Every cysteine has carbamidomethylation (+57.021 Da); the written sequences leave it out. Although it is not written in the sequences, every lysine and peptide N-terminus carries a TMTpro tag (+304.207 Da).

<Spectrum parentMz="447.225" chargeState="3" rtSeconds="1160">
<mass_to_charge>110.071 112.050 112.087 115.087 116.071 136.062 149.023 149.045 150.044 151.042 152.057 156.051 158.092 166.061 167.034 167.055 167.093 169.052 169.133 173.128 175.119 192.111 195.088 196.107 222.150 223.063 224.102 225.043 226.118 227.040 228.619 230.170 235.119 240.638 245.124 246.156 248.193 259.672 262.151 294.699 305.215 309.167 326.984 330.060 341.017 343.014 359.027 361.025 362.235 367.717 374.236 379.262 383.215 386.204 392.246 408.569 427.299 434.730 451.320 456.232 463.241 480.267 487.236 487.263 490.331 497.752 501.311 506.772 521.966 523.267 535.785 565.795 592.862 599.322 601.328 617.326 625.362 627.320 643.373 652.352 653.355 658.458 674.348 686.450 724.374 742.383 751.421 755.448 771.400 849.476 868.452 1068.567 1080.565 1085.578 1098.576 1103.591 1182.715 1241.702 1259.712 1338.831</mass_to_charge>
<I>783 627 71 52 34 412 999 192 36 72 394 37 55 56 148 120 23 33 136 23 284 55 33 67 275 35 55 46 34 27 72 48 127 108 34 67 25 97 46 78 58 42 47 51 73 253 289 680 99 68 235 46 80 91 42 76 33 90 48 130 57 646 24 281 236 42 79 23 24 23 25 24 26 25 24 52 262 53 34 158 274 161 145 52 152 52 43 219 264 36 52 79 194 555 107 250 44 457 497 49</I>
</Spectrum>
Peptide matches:
- S[Phospho]PPGHPHAR 0.99
PTMs: phosphorylation on S1
Formula: C49[13C]7H88N17[15N]2O17P
Calculated monoisotopic mass: 1338.6519 Da
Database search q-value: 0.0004
Annotation: immonium H at 110.071 | immonium R-NH3 at 112.087 | y1-NH3+ at 158.092 | y1+ at 175.119 | y3++ at 192.111 | y4++ at 240.638 | y2+ at 246.156 | tag ion at 305.215 | y5++ at 309.167 | y3+ at 383.215 | y7++ at 386.204 | y8++ at 434.730 | y4-NH3+ at 463.241 | y4+ at 480.267 | y5+ at 617.326 | b4-H3PO4+ at 625.362 | y6+ at 674.348 | y7+ at 771.400 | y8+ at 868.452

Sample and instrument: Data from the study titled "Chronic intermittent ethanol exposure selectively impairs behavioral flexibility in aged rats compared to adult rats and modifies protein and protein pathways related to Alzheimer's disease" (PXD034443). The sample derives from Rattus norvegicus. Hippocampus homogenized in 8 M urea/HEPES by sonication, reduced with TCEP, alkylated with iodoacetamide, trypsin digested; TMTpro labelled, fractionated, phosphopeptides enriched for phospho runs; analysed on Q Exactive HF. Conditions of this sample: material: hippocampus; time: young adult (8 weeks old at start); extract: phosphopeptide enrichment; tmt mix: ethanol gavage and water gavage rats; fraction: 10. Digestion was done with trypsin. The experiment used Q Exactive HF as its mass spectrometer.